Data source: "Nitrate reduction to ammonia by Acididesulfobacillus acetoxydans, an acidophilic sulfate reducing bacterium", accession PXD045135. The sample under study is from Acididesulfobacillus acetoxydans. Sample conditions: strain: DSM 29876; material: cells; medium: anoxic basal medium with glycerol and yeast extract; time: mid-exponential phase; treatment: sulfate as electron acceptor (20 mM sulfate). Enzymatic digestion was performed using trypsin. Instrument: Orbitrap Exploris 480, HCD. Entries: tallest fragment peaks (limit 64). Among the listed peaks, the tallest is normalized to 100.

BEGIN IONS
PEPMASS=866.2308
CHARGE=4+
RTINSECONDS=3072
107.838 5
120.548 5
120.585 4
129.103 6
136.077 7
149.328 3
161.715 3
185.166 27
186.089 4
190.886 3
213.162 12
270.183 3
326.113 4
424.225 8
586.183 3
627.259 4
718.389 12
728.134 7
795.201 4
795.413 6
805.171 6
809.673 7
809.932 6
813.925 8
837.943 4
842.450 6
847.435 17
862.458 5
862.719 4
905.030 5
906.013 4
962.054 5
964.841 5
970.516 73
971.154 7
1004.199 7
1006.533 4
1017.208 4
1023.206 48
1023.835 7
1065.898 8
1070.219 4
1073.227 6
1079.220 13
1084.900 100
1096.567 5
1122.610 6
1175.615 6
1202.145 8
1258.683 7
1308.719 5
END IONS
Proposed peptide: ALGLTEREIARPFVGVVNSYTELVPGHMHLR
Certainty: possible, 60%
Observed mass: 3460.894 Da
Ion assignments: 847.435 -> y7; 1202.145 -> b22++; 424.225 -> y7++; 1258.683 -> b23++; 136.077 -> immonium Y; 905.030 -> b17++; 962.054 -> b18++